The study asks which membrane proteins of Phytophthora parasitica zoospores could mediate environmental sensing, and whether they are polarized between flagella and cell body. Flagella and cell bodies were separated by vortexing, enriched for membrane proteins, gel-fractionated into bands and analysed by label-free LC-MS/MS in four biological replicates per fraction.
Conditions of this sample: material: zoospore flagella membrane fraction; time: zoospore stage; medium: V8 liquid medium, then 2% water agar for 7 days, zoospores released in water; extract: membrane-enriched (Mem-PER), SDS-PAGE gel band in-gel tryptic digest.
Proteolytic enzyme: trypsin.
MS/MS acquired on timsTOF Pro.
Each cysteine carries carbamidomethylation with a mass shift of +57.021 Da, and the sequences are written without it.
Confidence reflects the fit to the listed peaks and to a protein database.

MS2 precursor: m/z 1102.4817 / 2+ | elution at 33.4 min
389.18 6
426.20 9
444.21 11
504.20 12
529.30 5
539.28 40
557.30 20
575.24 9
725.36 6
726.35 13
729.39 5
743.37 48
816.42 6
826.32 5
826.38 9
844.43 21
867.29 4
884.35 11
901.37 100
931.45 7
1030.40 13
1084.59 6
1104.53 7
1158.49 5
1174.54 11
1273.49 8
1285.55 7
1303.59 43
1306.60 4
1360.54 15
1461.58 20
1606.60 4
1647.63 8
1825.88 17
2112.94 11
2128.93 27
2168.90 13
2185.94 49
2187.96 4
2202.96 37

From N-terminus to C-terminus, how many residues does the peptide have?
It contains 20 residues.

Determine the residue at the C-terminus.
G (glycine).

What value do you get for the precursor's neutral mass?
2202.949 Da, from (m/z − 1.00728) × 2.

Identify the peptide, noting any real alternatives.
DNLTLWTSDQEPDNADANQG
Estimated confidence: high, 99%

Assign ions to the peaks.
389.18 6 y4
426.20 9 b4-H2O
444.21 11 b4
504.20 12 y5
529.30 5 a5
539.28 40 b5-H2O
557.30 20 b5
575.24 9 y6
725.36 6 b6-H2O
726.35 13 b6-NH3
729.39 5 ?
743.37 48 b6
816.42 6 ?
826.32 5 ?
826.38 9 ?
844.43 21 b7
867.29 4 ?
884.35 11 y9-NH3
901.37 100 y9
931.45 7 b8
1030.40 13 y10
1084.59 6 ?
1104.53 7 ?
1158.49 5 ?
1174.54 11 b10
1273.49 8 y12
1285.55 7 b11-H2O
1303.59 43 b11
1306.60 4 ?
1360.54 15 y13
1461.58 20 y14
1606.60 4 ?
1647.63 8 y15
1825.88 17 ?
2112.94 11 ?
2128.93 27 b19
2168.90 13 ?
2185.94 49 ?
2187.96 4 ?
2202.96 37 ?

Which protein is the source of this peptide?
14-3-3 protein (AM587_10008175, W2MRI8), residues 222 to 241; the same sequence is also encoded elsewhere (other genes: 1).

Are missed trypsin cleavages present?
Missed sites: 0.

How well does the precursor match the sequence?
Calculated m/z: 1102.4724; error: +8.5 ppm.